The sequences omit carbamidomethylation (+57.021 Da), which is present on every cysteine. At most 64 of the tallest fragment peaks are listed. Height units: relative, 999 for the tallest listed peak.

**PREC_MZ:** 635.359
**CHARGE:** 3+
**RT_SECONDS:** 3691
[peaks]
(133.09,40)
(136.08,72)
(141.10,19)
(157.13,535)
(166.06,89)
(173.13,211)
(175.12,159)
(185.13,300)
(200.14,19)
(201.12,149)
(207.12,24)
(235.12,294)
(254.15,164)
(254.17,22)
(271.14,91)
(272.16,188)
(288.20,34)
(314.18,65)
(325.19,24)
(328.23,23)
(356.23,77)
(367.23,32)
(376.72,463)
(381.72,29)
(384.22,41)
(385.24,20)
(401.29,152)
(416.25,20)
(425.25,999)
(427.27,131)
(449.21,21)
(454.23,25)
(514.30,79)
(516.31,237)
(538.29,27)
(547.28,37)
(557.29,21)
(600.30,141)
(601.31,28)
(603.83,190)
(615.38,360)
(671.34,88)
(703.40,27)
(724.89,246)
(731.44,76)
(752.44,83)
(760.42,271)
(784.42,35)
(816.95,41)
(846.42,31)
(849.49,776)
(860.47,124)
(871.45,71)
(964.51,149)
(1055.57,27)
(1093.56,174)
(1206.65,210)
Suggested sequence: ALSLAK(+114.04)LEDPHVDIIR
Conf.: confident
Molecular formula: C84H142N24O26; Monoisotopic mass: 1903.0527 Da; Matched intensity: 89%; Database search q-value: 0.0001; From protein: Transmembrane protein 43 (Tmem43, Q9DBS1); Observed mass: 1903.055 Da; Order not shown by the fragments: A1-L2
Fragment assignments: [(425.25, "y7²⁺"), (849.49, "y7"), (157.13, "a2"), (376.72, "y6²⁺"), (615.38, "y5"), (185.13, "b2"), (235.12, "internal PH"), (760.42, "y12²⁺"), (724.89, "y11²⁺"), (516.31, "y4"), (173.13, "internal LS-CO"), (1206.65, "y10"), (603.83, "y10²⁺"), (272.16, "b3"), (1093.56, "y9"), (254.15, "b3-H2O"), (175.12, "y1"), (401.29, "y3"), (201.12, "internal LS"), (964.51, "y8"), (600.30, "internal K(+114.04)LED"), (427.27, "internal LAK(+114.04)"), (860.47, "y14²⁺"), (752.44, "y6"), (514.30, "internal SLAK(+114.04)"), (356.23, "internal K(+114.04)L"), (314.18, "internal AK(+114.04)"), (816.95, "y13²⁺"), (547.28, "y9²⁺"), (288.20, "y2"), (367.23, "b4-H2O"), (1055.57, "b9"), (207.12, "internal PH-CO"), (328.23, "internal K(+114.04)L-CO"), (416.25, "y7-H2O²⁺"), (385.24, "b4")]

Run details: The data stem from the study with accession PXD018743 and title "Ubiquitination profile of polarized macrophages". Sample from Mus musculus. Enzyme: trypsin. Instrument used: Q Exactive. Fragmentation used: HCD.